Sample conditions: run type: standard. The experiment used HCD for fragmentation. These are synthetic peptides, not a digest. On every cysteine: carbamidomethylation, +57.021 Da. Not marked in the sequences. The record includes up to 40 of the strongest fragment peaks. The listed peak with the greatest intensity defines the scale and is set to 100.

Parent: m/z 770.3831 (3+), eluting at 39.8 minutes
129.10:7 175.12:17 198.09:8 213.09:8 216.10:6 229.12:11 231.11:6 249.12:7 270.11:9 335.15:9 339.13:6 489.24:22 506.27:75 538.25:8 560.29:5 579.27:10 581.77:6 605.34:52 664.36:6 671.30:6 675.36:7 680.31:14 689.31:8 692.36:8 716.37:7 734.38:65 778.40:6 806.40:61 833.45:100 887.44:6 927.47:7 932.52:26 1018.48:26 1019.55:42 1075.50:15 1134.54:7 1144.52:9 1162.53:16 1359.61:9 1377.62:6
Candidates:
* MGSFRINPDGSQSVVEVPYAR	99%
Mods: none | Molecular formula: C100H157N29O32S | Calculated monoisotopic mass: 2308.1270 Da | Precursor error: +0.2 ppm | Intensity explained: 91% | Measured neutral mass: 2308.127 Da
Peak labels:
| m/z | ion |
|---|---|
| 833.45 | y7 |
| 506.27 | y4 |
| 734.38 | y6 |
| 806.40 | b7 |
| 605.34 | y5 |
| 1019.55 | y9 |
| 932.52 | y8 |
| 1018.48 | b9 |
| 489.24 | y4-NH3 |
| 175.12 | y1 |
| 1162.53 | b11 |
| 1075.50 | b10 |
| 680.31 | b13-H2O++ |
| 229.12 | internal VE |
| 579.27 | b5 |
| 1359.61 | b13-H2O |
| 1144.52 | b11-H2O |
| 270.11 | internal PDG |
| 198.09 | internal SQ-H2O |
| 689.31 | b13++ |
| 538.25 | b10++ |
| 213.09 | internal PD |
| 692.36 | b6 |
| 1134.54 | a11 |
| 716.37 | y6-H2O |
| 778.40 | a7 |
| 581.77 | b11++ |
| 216.10 | internal SQ |
| 664.36 | a6 |
| 1377.62 | b13 |